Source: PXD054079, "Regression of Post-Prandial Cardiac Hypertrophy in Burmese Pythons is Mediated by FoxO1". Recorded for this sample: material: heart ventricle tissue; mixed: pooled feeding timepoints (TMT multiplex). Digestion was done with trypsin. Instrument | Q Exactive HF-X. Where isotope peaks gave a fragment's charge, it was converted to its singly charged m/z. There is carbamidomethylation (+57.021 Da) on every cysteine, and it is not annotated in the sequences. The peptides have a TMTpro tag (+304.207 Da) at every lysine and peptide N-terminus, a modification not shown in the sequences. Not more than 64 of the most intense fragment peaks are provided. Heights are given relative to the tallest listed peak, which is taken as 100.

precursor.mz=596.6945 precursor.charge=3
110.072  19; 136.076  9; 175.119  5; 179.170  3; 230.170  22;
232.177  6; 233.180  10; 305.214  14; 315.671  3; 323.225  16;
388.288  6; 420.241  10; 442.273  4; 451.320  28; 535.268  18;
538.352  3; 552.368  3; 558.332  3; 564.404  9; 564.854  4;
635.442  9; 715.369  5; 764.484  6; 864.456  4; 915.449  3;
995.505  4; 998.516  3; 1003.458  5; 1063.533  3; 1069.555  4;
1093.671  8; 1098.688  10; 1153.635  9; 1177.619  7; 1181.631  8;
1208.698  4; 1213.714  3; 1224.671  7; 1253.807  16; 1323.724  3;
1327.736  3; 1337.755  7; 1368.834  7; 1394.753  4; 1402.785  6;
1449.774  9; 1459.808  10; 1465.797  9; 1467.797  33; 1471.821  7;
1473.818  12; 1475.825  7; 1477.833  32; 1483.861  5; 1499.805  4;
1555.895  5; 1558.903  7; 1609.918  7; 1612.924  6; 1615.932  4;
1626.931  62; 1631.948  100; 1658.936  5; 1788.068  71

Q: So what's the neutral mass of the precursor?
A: Evaluating 3 × (m/z − 1.00728) gives 1787.062 Da.

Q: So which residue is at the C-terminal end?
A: The residue is lysine (K).

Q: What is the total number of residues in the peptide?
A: A total of 8 residues.

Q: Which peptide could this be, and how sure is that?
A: DDGKEALK
Match probability: 0.99

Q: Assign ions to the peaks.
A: p 1788.068, y1 451.320, b2 535.268, y6 1253.807, whole tag 305.214, b1 420.241, y3 635.442, y2 564.404, b5 1153.635, b6 1224.671, b7 1337.755, y7 1368.834, y4 764.484

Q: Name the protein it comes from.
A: Wiskott-Aldrich syndrome protein family member (WASF2, A0A9F5MXB0), residues 141 to 148.